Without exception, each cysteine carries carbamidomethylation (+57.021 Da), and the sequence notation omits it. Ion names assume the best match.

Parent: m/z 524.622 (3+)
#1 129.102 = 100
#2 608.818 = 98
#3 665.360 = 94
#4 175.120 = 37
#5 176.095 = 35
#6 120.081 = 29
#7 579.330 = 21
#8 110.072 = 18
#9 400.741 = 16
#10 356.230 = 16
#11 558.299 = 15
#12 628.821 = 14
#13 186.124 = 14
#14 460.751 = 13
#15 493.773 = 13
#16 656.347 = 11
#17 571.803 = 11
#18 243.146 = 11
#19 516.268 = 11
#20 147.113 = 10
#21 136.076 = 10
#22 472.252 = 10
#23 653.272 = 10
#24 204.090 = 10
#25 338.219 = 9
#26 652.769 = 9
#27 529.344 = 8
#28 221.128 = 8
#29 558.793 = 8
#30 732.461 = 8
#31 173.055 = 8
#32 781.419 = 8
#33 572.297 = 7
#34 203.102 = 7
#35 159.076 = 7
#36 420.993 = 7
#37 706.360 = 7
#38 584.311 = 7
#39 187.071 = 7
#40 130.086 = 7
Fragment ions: 159.076 [internal AD-CO], 175.120 [y1], 186.124 [internal GK], 187.071 [internal AD], 243.146 [b3], 338.219 [b4-H2O], 356.230 [b4], 400.741 [y7++], 493.773 [y9++], 529.344 [y5], 558.299 [y10++], 608.818 [y11++], 665.360 [y12++]
Candidate peptides: {"GGKLTEADRDAVLAR": "99%"}
Modified residues: none
Chemical formula: C65H114N22O23
Explained intensity: 46%
Cleavages seen: 7 of 14
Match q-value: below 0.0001
Species: Frankia alni
Measured neutral mass: 1570.844 Da
Order not fixed by the main ion series: G1-K3, A7-D8, R9-D10, A11-A14

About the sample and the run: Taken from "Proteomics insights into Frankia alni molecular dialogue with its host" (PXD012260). Taxonomy: Frankia alni ACN14a. Sample details: strain: ACN14a. Protease: trypsin. MS instrument: Q Exactive.